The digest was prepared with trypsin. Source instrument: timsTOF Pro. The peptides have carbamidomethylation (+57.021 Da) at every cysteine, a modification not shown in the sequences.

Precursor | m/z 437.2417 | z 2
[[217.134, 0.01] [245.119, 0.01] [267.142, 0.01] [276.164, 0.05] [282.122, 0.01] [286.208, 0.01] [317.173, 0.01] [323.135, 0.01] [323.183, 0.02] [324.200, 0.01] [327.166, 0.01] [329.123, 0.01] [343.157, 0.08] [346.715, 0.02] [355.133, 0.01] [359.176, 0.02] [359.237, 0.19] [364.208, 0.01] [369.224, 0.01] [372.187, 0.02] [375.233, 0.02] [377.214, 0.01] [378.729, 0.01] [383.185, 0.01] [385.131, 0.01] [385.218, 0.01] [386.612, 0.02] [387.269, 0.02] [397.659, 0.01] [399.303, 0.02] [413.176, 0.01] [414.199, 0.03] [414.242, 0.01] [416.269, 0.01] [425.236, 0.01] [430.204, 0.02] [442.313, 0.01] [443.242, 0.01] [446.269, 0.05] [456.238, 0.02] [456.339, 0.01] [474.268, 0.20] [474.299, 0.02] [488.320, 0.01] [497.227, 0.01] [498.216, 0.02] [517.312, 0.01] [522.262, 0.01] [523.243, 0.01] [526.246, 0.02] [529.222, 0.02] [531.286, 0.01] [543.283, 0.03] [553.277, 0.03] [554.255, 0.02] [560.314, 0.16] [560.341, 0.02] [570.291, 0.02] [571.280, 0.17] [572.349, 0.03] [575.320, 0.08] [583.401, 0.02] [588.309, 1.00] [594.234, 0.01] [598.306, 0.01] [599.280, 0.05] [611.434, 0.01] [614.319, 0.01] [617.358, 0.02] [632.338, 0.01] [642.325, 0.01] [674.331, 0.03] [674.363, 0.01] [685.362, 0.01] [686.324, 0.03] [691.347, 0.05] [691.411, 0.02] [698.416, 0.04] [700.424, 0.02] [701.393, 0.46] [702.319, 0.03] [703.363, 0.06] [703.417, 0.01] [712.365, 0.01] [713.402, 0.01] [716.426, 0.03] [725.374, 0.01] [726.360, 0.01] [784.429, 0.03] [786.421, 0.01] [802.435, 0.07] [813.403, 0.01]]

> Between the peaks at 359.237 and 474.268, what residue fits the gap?
The spacing of 115.031 matches aspartate (D), whose residue mass is 115.027.

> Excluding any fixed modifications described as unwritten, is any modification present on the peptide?
No reportable modification.

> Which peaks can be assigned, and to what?
* 359.237 = y3
* 474.268 = y4
* 588.309 = y5
* 701.393 = y6
* 802.435 = y7
* 570.291 = y5-H2O
* 571.280 = y5-NH3
* 784.429 = y7-H2O
* 383.185 = b4-NH3
* 497.227 = b5-H2O
* 498.216 = b5-NH3
* 414.199 = internal NDIA

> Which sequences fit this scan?
ATINDIAR
Reliability: 98%
Next best: nothing close

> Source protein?
LacI-family transcriptional regulator (CCNA_01556, A0A0H3C7Q7), residues 25 to 32.